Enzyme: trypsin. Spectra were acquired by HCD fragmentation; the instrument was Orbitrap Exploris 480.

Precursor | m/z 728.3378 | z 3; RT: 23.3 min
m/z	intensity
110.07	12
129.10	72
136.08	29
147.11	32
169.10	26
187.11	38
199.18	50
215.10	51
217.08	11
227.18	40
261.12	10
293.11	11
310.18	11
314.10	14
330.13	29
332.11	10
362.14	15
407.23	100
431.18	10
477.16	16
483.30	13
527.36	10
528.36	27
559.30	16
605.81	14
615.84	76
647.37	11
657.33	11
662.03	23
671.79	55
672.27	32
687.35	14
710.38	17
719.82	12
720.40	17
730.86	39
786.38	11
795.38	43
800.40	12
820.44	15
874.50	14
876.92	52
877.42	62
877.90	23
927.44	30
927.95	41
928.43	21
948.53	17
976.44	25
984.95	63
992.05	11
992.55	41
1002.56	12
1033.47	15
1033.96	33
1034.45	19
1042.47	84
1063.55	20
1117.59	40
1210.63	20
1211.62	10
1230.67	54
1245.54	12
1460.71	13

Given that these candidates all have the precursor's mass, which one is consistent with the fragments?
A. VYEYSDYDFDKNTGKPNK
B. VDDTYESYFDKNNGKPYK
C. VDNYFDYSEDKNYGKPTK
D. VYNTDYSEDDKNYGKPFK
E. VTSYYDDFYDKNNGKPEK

Pick B, VDDTYESYFDKNNGKPYK.

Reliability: high
Peaks accounted for: 147.11 y1, 310.18 y2, 407.23 y3, 820.44 y7, 948.53 y8, 1063.55 y9, 1210.63 y10, 605.81 y10++, 687.35 y11++, 1460.71 y12, 730.86 y12++, 795.38 y13++, 876.92 y14++, 927.44 y15++, 984.95 y16++, 1042.47 y17++, 215.10 b2, 330.13 b3, 431.18 b4, 129.10 y1-H2O, 786.38 y13-H2O++, 976.44 y16-NH3++, 1033.47 y17-H2O++, 1033.96 y17-NH3++, 187.11 a2, 217.08 internal DT, 261.12 internal PY, 293.11 internal YE, 314.10 internal DDT-H2O, 332.11 internal DDT, 136.08 Imm-Y, 877.42 y14++ M+1, 927.95 y15++ M+1